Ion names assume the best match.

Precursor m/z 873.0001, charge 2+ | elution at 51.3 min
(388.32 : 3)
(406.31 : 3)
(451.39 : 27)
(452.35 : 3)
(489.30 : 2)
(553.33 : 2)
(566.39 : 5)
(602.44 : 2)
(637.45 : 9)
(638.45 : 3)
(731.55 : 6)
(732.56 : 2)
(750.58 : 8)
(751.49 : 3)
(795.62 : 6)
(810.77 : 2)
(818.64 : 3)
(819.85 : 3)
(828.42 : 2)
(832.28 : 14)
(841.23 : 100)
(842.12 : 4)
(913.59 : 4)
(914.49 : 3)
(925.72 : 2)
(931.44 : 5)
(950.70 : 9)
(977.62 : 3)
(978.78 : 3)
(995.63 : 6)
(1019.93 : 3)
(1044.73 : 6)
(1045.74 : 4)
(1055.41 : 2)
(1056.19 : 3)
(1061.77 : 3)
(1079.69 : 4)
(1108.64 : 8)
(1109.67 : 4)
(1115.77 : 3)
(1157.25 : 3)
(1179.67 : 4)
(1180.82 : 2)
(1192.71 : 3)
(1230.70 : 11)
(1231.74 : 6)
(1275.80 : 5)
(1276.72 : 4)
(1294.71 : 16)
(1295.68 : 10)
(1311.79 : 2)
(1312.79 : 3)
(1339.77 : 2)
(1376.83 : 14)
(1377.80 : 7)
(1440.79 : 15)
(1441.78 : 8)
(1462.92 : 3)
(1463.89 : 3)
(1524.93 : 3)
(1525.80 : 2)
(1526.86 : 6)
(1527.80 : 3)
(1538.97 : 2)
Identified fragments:
- 451.39: y(1) +K[+304.2054]
- 566.39: y(2) +D
- 637.45: y(3) +A
- 750.58: y(4) +I
- 950.70: y(6) +SL
- 1079.69: y(7) +E
- 1192.71: y(8) +L
- 1339.77: y(9) +M[+15.9949]
- 406.31: b(1) +[+304.2054]-T
- 553.33: b(2) +M[+15.9949]
- 795.62: b(4) +LE
- 995.63: b(6) +SL
- 1108.64: b(7) +I
- 1179.67: b(8) +A
- 1294.71: b(9) +D
- 1061.77: y(7)-H2O
- 977.62: b(6)-H2O
- 452.35: y(1) isotope
- 751.49: y(4) isotope
- 1109.67: b(7) isotope
- 1180.82: b(8) isotope
- 1295.68: b(9) isotope
Ranking:
1. [+304.2054]-TM[+15.9949]LESLIADK[+304.2054] - 99%
Molecular formula: C62[13C]14H133N17[15N]2O24S
Calculated mass: 1743.9902 Da
Share of listed intensity explained: 33%
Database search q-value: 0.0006
Observed mass: 1743.986 Da
Residues the ladder does not order: S5-L6

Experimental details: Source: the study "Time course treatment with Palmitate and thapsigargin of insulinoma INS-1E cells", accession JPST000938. In terms of species, the sample is from Rattus rattus. Recorded for this sample: material: INS-1E insulinoma cells; strain: INS-1E. Protease: trypsin. Which instrument and fragmentation? LTQ Orbitrap Velos and CID. Low-resolution MS/MS; allow 0.5 m/z on fragment masses.